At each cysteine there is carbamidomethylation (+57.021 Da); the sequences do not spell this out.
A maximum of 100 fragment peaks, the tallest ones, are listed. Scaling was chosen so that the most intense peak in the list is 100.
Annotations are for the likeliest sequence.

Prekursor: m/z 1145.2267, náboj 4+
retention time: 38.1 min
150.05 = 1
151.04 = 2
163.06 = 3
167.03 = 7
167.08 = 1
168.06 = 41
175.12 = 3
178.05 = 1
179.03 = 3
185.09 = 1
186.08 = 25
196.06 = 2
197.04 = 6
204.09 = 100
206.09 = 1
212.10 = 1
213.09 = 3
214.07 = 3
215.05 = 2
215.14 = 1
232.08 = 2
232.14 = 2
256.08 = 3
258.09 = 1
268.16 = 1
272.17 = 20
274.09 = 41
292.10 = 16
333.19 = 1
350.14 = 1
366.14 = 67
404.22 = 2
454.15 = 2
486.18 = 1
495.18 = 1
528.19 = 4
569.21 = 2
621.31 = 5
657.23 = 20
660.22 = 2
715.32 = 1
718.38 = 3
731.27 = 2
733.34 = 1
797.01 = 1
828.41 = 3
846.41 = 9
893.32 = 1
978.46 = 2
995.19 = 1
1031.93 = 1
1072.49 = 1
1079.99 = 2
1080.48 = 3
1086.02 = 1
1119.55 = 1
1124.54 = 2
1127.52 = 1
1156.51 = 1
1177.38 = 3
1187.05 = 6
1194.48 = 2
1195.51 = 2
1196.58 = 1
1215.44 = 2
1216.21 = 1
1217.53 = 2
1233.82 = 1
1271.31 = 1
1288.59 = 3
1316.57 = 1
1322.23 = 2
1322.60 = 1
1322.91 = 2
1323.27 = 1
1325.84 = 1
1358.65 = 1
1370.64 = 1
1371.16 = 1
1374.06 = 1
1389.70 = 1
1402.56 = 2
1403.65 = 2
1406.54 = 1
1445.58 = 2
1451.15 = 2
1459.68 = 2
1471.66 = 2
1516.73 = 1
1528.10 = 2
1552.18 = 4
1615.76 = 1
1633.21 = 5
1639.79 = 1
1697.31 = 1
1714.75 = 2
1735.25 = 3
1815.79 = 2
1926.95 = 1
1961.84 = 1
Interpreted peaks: 175.12 (y1+), 232.14 (y2+), 333.19 (y3+), 404.22 (y4+), 718.38 (y7+), 1124.54 (y10+), 1358.65 (y12+), 1459.68 (y13+), 1516.73 (y14+), 978.46 (y18++), 215.14 (b2+), 168.06 (HexNAc-2H2O oxonium), 186.08 (HexNAc-H2O oxonium), 204.09 (HexNAc oxonium), 274.09 (NeuAc-H2O oxonium), 292.10 (NeuAc oxonium), 366.14 (HexHexNAc oxonium), 528.19 (Hex2HexNAc oxonium), 657.23 (HexHexNAcNeuAc oxonium), 1187.05 (Y1++), 1288.59 (Y2++), 212.10 (int. PN)
Possible identities:
- ITPNNN(+2407.85)GTYACFVSNLATGR | fairly confident
PTMs: an N-glycan of composition HexNAc5Hex5NeuAc2 on N6; Mass error: -0.3 ppm; Bond coverage: 10 of 19; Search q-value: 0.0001; Order not shown by the fragments: I1-T2, P3-N6, Y9-A10, C11-V13, S14-L16

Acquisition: Proteins were cut into peptides with trypsin. Fragmented by HCD.